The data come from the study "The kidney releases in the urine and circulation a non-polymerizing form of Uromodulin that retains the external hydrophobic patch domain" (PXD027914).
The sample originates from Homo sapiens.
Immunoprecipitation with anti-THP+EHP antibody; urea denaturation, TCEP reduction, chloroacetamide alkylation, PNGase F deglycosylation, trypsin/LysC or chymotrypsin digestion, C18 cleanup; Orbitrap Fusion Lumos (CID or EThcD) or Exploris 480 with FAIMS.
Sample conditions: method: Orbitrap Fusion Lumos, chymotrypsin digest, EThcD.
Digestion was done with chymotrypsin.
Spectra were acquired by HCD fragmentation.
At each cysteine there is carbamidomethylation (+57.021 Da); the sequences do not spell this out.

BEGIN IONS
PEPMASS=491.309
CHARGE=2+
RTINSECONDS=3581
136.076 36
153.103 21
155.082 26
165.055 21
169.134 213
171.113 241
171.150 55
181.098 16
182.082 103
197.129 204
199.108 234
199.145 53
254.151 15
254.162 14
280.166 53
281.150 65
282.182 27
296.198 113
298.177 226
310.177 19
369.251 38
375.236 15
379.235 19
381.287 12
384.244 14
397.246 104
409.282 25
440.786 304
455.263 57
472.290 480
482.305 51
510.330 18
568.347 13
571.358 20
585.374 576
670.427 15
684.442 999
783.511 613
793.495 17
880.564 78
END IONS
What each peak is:
y3+: 375.236
y4+: 472.290
y5+: 585.374
y6+: 684.442
y7+: 783.511
y8+: 880.564
y8++: 440.786
b2+: 199.108
b3+: 298.177
b4+: 397.246
b5+: 510.330
y4-NH3+: 455.263
y5-NH3+: 568.347
b2-H2O+: 181.098
b3-H2O+: 280.166
b4-H2O+: 379.235
a2+: 171.113
a4+: 369.251
p-H2O++: 482.305
int. PV-CO: 169.134
int. VV-CO: 171.150
int. PV: 197.129
int. VV: 199.145
int. PR: 254.162
int. PVV: 296.198
int. PVVL: 409.282
Best hit: TPVVLPRSL
Match confidence: secure, 99%
Other contenders: none
PTMs: none; Monoisotopic mass: 980.6019 Da; Explained intensity: 92%; Backbone bonds with an ion: 6 of 8; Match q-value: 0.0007; From protein: Angiotensinogen (AGT, P01019); Order not fixed by the main ion series: R7-L9